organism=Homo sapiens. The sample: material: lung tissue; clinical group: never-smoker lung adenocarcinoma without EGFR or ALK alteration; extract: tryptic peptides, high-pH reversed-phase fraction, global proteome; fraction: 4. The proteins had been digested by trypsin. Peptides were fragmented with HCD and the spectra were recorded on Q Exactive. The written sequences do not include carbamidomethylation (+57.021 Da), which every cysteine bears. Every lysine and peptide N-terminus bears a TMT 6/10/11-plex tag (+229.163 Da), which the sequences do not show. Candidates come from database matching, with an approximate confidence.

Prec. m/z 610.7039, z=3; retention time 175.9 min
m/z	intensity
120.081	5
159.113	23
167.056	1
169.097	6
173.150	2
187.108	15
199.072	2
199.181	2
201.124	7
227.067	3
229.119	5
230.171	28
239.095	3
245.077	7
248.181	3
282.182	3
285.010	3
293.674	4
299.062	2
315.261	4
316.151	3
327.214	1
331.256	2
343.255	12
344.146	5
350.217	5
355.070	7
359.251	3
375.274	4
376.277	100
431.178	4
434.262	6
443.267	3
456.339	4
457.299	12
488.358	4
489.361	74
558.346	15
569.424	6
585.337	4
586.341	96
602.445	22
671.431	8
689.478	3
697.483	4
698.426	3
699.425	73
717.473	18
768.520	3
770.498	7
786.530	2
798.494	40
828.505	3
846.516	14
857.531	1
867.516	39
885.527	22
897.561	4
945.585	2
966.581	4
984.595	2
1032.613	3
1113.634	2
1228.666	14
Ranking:
#1 LNELVSVEDLLK, 99%
Calculated monoisotopic mass: 1829.0916 Da; Error: -0.9 ppm; Backbone bonds with an ion: 11 of 11; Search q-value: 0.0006; From protein: Mitochondrial fission 1 protein (FIS1, Q9Y3D6); Position in protein: 5-16; Taxon: Homo sapiens; Specificity: one end was not made by the enzyme
Matched peaks:
159.11,internal-VS-CO
169.10,internal-VS-H2O
187.11,internal-VS
201.12,internal-VE-CO
227.07,internal-ED-H2O
229.12,internal-VE
230.17,tag ion
245.08,internal-ED
315.26,a1+
316.15,internal-SVE
343.26,b1+
344.15,internal-VED
359.25,y1-NH3+
376.28,y1+
431.18,internal-SVED
457.30,b2+
489.36,y2+
558.35,a3+
586.34,b3+
602.45,y3+
671.43,a4+
699.43,b4+
717.47,y4+
770.50,a5+
798.49,b5+
828.51,y5-H2O+
846.52,y5+
857.53,a6+
867.52,b6-H2O+
885.53,b6+
945.59,y6+
966.58,b7-H2O+
984.60,b7+
1032.61,y7+
1113.63,b8+
1228.67,b9+